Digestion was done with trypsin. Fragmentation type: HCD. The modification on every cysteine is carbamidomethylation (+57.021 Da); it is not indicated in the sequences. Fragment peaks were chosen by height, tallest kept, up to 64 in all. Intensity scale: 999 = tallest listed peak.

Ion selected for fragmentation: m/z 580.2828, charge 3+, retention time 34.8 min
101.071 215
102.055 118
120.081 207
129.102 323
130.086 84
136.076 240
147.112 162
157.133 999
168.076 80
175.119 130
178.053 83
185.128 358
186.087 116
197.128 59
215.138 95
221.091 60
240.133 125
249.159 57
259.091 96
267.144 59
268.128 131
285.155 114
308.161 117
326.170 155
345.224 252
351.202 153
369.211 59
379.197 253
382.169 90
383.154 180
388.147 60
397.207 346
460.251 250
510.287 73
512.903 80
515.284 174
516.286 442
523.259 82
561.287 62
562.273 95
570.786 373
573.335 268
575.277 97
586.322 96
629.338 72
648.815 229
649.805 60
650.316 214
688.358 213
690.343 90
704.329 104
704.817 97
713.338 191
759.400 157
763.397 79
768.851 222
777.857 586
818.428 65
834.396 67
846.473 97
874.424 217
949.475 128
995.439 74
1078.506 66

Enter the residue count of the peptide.
The peptide has 14 residues.

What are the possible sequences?
ALEEFAEMKEREEK
Probability: 99%

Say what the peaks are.
102.055	immonium E
120.081	immonium F
129.102	y(1)-H2O
130.086	y(1)-NH3
147.112	y(1)
157.133	a(2)
185.128	b(2)
575.277	y(9)^2
648.815	y(10)^2
690.343	y(5)
704.329	y(11)-H2O^2
704.817	y(11)-NH3^2
713.338	y(11)^2
768.851	y(12)-H2O^2
777.857	y(12)^2
818.428	y(6)
834.396	y(13)^2
949.475	y(7)
1078.506	y(8)

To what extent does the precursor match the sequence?
We calculate m/z 580.2821, so the error is +1.3 ppm.

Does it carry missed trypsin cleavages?
The sequence shows 2: after K9 and R11.

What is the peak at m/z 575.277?
m/z 575.277 represents y(9)^2, namely the last 9 residues (AEMKEREEK), charge 2+.

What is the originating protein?
Spermatogenesis-associated protein 17 (SPATA17, Q96L03), residues 134 to 147.